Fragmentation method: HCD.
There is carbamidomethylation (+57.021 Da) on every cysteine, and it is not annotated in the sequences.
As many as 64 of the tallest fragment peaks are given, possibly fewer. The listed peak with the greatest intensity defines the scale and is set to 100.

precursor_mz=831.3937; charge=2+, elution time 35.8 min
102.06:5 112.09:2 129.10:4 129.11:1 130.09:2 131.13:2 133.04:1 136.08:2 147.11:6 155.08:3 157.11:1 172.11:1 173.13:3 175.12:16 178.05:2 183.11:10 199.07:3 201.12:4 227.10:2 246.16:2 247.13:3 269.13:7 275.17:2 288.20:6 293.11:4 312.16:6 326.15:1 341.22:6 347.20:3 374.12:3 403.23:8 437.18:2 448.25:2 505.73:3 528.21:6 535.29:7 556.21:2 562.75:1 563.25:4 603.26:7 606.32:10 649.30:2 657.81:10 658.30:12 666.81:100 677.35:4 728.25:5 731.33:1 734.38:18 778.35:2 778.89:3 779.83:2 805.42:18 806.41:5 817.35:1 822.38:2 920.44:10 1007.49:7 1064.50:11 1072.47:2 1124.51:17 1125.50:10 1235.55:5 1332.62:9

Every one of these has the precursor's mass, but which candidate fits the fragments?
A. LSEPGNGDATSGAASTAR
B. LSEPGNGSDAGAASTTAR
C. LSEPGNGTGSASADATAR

B, i.e. LSEPGNGSDAGAASTTAR. b and y ions matched: 10 for A, 17 for B and 10 for C.

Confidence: high
Annotation:
102.06,E immonium
112.09,R-NH3 immonium
129.11,R immonium
155.08,internal PG
157.11,y1-H2O
173.13,a2
175.12,y1
183.11,b2-H2O
201.12,b2
227.10,internal EP
246.16,y2
269.13,internal PGN
312.16,b3-H2O
326.15,internal PGNG
347.20,y3
448.25,y4
528.21,internal PGNGSD
535.29,y5
606.32,y6
657.81,y15-H2O++
658.30,y15-NH3++
666.81,y15++
677.35,y7
731.33,y16++
734.38,y8
805.42,y9
822.38,prec-H2O++
920.44,y10
1007.49,y11
1064.50,y12
1235.55,y14
1332.62,y15